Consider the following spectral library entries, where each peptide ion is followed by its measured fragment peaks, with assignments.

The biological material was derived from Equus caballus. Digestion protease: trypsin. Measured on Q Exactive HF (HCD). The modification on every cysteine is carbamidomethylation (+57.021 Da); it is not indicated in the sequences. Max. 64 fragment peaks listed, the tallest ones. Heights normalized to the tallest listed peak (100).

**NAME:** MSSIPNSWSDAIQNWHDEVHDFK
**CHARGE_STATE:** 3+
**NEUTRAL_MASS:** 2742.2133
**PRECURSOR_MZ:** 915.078
m/z & Abund & Annotation \\
191.084 & 8 & a2 \\
201.070 & 6 & b2-H2O \\
212.103 & 13 & int(PN) \\
219.080 & 19 & b2 \\
228.169 & 20 &  \\
253.094 & 4 & int(HD) \\
270.091 & 23 &  \\
270.146 & 4 &  \\
288.101 & 90 & b3-H2O \\
294.181 & 18 & y2 \\
299.135 & 14 & int(PNS) \\
306.112 & 32 & b3 \\
373.190 & 16 &  \\
391.200 & 22 & y3-H2O \\
401.185 & 19 & b4-H2O \\
409.209 & 11 & y3 \\
457.219 & 5 &  \\
485.213 & 5 & int(PNSW) \\
546.267 & 16 & y4 \\
645.339 & 7 & y5 \\
687.270 & 10 & int(PNSWSD) \\
702.334 & 6 &  \\
740.299 & 5 &  \\
758.311 & 7 &  \\
770.012 & 10 &  \\
774.370 & 9 & y6 \\
775.683 & 19 &  \\
819.889 & 5 & y13^2 \\
871.394 & 6 & y7-H2O \\
877.401 & 5 & y14^2 \\
889.407 & 12 & y7 \\
920.916 & 16 & y15^2 \\
999.437 & 5 &  \\
1007.922 & 4 &  \\
1013.522 & 11 &  \\
1013.949 & 9 & y16^2 \\
1016.436 & 21 &  \\
1026.465 & 18 & y8 \\
1048.961 & 4 & y17-NH3^2 \\
1057.480 & 17 & y17^2 \\
1057.963 & 13 &  \\
1089.971 & 5 &  \\
1106.488 & 5 &  \\
1113.479 & 4 &  \\
1114.498 & 13 & y18^2 \\
1114.985 & 8 &  \\
1126.591 & 4 &  \\
1146.000 & 5 &  \\
1154.020 & 13 & y19-H2O^2 \\
1154.511 & 26 & y19-NH3^2 \\
1163.019 & 100 & y19^2 \\
1212.533 & 9 & y9 \\
1213.562 & 5 &  \\
1326.583 & 14 & y10 \\
1436.640 & 8 & y11-H2O \\
1437.628 & 11 & y11-NH3 \\
1438.610 & 6 &  \\
1454.642 & 13 & y11 \\
1551.682 & 5 &  \\
1567.723 & 6 & y12 \\
1638.782 & 8 & y13 \\
1639.764 & 6 &  \\
1779.776 & 5 &  \\
1840.833 & 8 & y15 \\
How sure: confident, 99%

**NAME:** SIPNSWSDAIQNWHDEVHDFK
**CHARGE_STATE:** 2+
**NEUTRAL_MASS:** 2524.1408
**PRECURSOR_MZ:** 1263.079
m/z & Abund & Annotation \\
212.103 & 10 & int(PN) \\
228.156 & 19 &  \\
228.188 & 9 &  \\
253.094 & 5 & int(HD) \\
281.125 & 5 & int(PNS-H2O) \\
294.181 & 11 & y2 \\
299.135 & 17 & int(PNS) \\
409.211 & 12 & y3 \\
457.219 & 5 &  \\
465.245 & 3 &  \\
467.203 & 5 &  \\
485.213 & 5 & int(PNSW) \\
546.267 & 20 & y4 \\
554.235 & 4 &  \\
572.249 & 3 & int(PNSWS) \\
645.336 & 7 & y5 \\
667.315 & 3 & b6-H2O \\
669.266 & 4 &  \\
687.272 & 15 & int(PNSWSD) \\
733.292 & 3 &  \\
740.294 & 3 &  \\
758.307 & 7 &  \\
774.379 & 9 & y6 \\
871.390 & 9 & y7-H2O \\
889.401 & 11 & y7 \\
920.917 & 3 & y15^2 \\
940.406 & 4 & b9-H2O \\
971.412 & 3 &  \\
1007.926 & 4 &  \\
1013.955 & 3 & y16^2 \\
1016.437 & 12 &  \\
1026.465 & 15 & y8 \\
1053.503 & 3 & b10-H2O \\
1057.467 & 5 & y17^2 \\
1090.469 & 5 &  \\
1114.492 & 4 & y18^2 \\
1145.490 & 4 &  \\
1154.031 & 9 &  \\
1154.509 & 23 & y19-NH3^2 \\
1163.018 & 56 & y19^2 \\
1163.523 & 100 & y19^2 isotope \\
1190.527 & 3 &  \\
1198.516 & 3 &  \\
1212.542 & 10 & y9 \\
1238.541 & 4 &  \\
1254.555 & 8 & p-NH3^2 \\
1255.072 & 8 &  \\
1309.564 & 3 & y10-NH3 \\
1326.585 & 14 & y10 \\
1345.602 & 3 &  \\
1420.610 & 3 &  \\
1436.650 & 5 & y11-H2O \\
1437.631 & 13 & y11-NH3 \\
1454.640 & 15 & y11 \\
1551.683 & 5 &  \\
1567.740 & 8 & y12 \\
1568.738 & 9 & y12 isotope \\
1638.771 & 12 & y13 \\
1751.793 & 3 & b15 \\
1753.800 & 7 & y14 \\
1779.782 & 3 &  \\
1780.791 & 3 &  \\
1840.843 & 12 & y15 \\
2026.929 & 3 & y16 \\
How sure: confident, 99%